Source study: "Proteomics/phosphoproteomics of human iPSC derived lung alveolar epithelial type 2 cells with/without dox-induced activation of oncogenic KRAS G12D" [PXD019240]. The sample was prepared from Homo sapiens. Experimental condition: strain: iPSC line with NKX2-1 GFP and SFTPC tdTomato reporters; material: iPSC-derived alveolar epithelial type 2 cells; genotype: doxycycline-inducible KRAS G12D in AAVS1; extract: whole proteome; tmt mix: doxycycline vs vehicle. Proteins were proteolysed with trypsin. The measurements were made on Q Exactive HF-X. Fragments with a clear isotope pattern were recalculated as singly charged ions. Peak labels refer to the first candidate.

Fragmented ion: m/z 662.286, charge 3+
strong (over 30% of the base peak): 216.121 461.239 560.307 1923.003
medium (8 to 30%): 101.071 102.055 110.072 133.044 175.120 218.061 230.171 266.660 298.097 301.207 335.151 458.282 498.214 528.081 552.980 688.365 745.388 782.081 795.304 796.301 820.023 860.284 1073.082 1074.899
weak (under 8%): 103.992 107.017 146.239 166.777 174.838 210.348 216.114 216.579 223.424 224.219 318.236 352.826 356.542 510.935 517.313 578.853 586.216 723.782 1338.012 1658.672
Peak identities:
175.120 y1
335.151 y2
498.214 y3
795.304 y5
301.207 b1
461.239 b2
560.307 b3
688.365 b4
745.388 b5
101.071 Q immonium
102.055 E immonium
110.072 H immonium
133.044 C(cam) immonium
230.171 whole tag
Interpretation: (+229.16)-AC(+57.02)VQGEC(+57.02)GVC(+57.02)HYC(+57.02)R, confident, 99%
Mods: a TMT 6/10/11-plex tag on the N-terminus, carbamidomethylation on C2, carbamidomethylation on C7, carbamidomethylation on C10 and carbamidomethylation on C13; Elemental formula: C76[13C]4H126N25[15N]O25S4; Calculated mass: 1983.8375 Da; Explained intensity: 41%; Precursor neutral mass: 1983.836 Da; Order not shown by the fragments: E6-V9, C10-H11